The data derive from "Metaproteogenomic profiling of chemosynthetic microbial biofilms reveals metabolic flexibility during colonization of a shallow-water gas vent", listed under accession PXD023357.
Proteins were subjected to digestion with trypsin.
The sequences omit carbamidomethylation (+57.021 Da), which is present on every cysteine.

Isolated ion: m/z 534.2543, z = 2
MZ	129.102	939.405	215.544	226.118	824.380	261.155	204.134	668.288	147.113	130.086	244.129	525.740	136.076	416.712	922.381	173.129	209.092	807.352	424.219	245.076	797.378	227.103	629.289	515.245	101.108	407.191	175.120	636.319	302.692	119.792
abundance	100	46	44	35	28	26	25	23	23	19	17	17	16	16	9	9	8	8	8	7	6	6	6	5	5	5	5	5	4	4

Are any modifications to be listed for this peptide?
No reportable modification.

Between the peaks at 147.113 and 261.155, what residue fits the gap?
For a gap of 114.042, the match is asparagine (N), with residue mass 114.043.

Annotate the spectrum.
- y1+, 147.113
- y2+, 261.155
- y3+, 424.219
- y5+, 668.288
- y7+, 824.380
- y8+, 939.405
- b2+, 244.129
- b5+, 515.245
- b7+, 807.352
- y1-H2O+, 129.102
- y1-NH3+, 130.086
- y3-NH3+, 407.191
- y8-NH3+, 922.381
- b2-H2O+, 226.118
- b2-NH3+, 227.103
- a1+, 101.108
- precursor-NH3++, 525.740
- int DE, 245.076
- imm(Y), 136.076

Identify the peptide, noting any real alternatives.
  KDGVDEYNK, 0.99

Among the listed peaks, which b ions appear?
b2, b5 and b7.

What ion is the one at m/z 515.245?
The signal at m/z 515.245 corresponds to b5+, namely the first 5 residues (KDGVD), charge 1+.

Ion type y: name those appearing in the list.
y1, y2, y3, y5, y7 and y8.

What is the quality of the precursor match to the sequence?
By calculation the m/z is 534.2538, which means an error of +0.9 ppm.